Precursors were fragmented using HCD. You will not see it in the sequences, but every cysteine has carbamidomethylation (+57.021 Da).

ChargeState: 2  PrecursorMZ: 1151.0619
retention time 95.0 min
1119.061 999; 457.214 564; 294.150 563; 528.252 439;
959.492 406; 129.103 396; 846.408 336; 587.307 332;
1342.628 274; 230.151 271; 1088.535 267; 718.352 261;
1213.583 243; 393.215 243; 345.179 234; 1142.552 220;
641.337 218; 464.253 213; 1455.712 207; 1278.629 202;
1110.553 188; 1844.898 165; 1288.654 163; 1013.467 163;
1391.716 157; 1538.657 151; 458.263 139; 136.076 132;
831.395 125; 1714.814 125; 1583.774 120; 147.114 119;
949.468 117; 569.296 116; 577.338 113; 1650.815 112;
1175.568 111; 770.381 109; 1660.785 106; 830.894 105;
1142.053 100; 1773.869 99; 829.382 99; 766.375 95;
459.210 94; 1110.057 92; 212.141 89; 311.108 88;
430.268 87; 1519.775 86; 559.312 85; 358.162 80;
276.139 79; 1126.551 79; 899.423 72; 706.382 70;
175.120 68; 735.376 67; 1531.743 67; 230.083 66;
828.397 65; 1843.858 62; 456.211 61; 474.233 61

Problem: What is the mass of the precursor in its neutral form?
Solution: Neutral mass = 2 × (m/z − 1.00728) = 2300.109 Da.

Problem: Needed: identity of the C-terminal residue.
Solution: The residue is lysine (K).

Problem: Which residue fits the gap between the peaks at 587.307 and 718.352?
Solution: The distance between the peaks is 131.045, which fits the residue mass of methionine (M), 131.040.

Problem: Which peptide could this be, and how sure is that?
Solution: KTDLEMQIESLNEELAYM[Oxidation]K (99%)

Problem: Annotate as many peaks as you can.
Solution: 129.103 -> y(1)-H2O, 136.076 -> immonium Y, 147.114 -> y(1), 212.141 -> b(2)-H2O, 230.151 -> b(2), 276.139 -> y(2)-H2O, 294.150 -> y(2), 311.108 -> YM[Oxidation] internal, 345.179 -> b(3), 358.162 -> DLE internal, 393.215 -> y(3)-CH4SO, 430.268 -> a(4), 457.214 -> y(3), 458.263 -> b(4), 459.210 -> TDLE internal, 464.253 -> y(4)-CH4SO, 528.252 -> y(4), 559.312 -> a(5), 569.296 -> b(5)-H2O, 577.338 -> y(5)-CH4SO, 587.307 -> b(5), 641.337 -> y(5), 706.382 -> y(6)-CH4SO, 718.352 -> b(6), 766.375 -> b(13)++, 770.381 -> y(6), 828.397 -> b(7)-H2O, 829.382 -> b(7)-NH3, 830.894 -> b(14)++, 831.395 -> b(14)++ 13C, 846.408 -> b(7), 899.423 -> y(7), 949.468 -> y(8)-CH4SO, 959.492 -> b(8), 1013.467 -> y(8), 1088.535 -> b(9), 1119.061 -> parent-CH4SO++, 1126.551 -> y(9), 1142.053 -> parent-H2O++, 1142.552 -> parent-NH3++, 1175.568 -> b(10), 1213.583 -> y(10), 1278.629 -> y(11)-CH4SO, 1288.654 -> b(11), 1342.628 -> y(11), 1391.716 -> y(12)-CH4SO, 1455.712 -> y(12), 1519.775 -> y(13)-CH4SO, 1531.743 -> b(13), 1583.774 -> y(13), 1650.815 -> y(14)-CH4SO, 1660.785 -> b(14), 1714.814 -> y(14), 1773.869 -> b(15), 1843.858 -> y(15), 1844.898 -> b(16)

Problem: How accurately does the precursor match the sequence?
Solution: The mass error is +7.7 ppm, as the calculated m/z is 1151.0531.

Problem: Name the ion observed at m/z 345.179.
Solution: The peak at m/z 345.179 is the ion b(3), which here means the first 3 residues (KTD), charge 1+.

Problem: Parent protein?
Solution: Keratin, type I cytoskeletal 13 (KRT13, P13646), residues 222 to 240.